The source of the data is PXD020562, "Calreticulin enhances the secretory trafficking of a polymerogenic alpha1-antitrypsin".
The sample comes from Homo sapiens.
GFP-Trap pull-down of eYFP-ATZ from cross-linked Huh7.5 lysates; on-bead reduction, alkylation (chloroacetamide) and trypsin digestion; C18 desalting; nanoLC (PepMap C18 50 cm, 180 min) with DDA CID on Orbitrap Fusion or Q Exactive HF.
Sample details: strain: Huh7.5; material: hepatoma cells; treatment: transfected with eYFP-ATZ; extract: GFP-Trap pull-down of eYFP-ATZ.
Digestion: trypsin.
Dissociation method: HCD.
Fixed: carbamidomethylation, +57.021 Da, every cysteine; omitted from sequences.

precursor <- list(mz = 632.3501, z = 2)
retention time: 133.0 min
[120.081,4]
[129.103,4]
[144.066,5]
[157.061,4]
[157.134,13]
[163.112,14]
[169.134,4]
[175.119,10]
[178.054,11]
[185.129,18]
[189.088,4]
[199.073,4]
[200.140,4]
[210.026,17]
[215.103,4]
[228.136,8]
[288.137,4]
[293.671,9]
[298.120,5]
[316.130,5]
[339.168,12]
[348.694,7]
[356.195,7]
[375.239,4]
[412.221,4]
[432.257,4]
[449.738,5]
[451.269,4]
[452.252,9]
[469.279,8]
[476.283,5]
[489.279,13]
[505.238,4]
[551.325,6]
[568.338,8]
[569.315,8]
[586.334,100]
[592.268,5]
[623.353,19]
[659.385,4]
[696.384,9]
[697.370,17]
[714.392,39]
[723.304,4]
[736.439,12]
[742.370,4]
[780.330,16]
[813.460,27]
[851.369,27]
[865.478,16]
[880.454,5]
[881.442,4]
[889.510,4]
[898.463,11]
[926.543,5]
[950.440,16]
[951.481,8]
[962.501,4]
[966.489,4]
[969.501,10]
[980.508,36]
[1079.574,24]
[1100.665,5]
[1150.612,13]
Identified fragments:
  175.119 y(1)
  375.239 y(3)
  476.283 y(4)
  623.353 y(5)
  736.439 y(6)
  865.478 y(7)
  980.508 y(8)
  1079.574 y(9)
  1150.612 y(10)
  185.129 b(2)
  962.501 y(8)-H2O
  157.134 a(2)
  120.081 immonium F
Peptide call: IAVDELFTSLR - secure
Modifications: none
Monoisotopic mass: 1262.6871 Da
Error: -1.1 ppm
Backbone bonds with an ion: 9 of 10
Protein match: Sec1 family domain-containing protein 2 (SCFD2, Q8WU76)
Taxon: Homo sapiens
Precursor neutral mass: 1262.686 Da
Order taken from the database: S9-L10